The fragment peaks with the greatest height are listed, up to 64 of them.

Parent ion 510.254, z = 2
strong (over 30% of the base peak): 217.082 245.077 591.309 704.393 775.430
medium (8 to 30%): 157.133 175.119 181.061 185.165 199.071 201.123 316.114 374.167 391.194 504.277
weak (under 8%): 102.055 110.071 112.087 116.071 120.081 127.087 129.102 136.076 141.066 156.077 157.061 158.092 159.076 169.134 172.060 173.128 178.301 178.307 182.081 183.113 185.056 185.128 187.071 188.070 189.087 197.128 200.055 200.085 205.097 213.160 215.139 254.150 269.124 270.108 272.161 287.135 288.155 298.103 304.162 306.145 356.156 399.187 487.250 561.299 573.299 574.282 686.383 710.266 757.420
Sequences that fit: {"DEAISISER": 0.99}
Chemical formula: C41H70N12O18; Backbone bonds with an ion: 7 of 8; Protein: Carbonic anhydrase (O3P69_014274, A0AAW0TB33); Measured neutral mass: 1018.493 Da; Residues whose order the peaks leave open: D1-E2
Ion assignments: 175.119 y1 | 304.162 y2 | 391.194 y3 | 504.277 y4 | 591.309 y5 | 704.393 y6 | 775.430 y7 | 245.077 b2 | 316.114 b3 | 158.092 y1-NH3 | 287.135 y2-NH3 | 374.167 y3-NH3 | 487.250 y4-NH3 | 573.299 y5-H2O | 574.282 y5-NH3 | 686.383 y6-H2O | 757.420 y7-H2O | 298.103 b3-H2O | 217.082 a2 | 157.133 int(AI-CO) | 173.128 int(IS-CO) | 183.113 int(IS-H2O) | 185.128 int(AI) | 201.123 int(IS) | 254.150 int(AIS-H2O) | 272.161 int(AIS) | 288.155 int(SIS) | 102.055 Imm-E | 112.087 Imm-R-NH3

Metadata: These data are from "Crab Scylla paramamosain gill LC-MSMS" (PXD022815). Derived from Scylla paramamosain. Protease for the digest: trypsin. These are HCD spectra acquired on Orbitrap Fusion Lumos.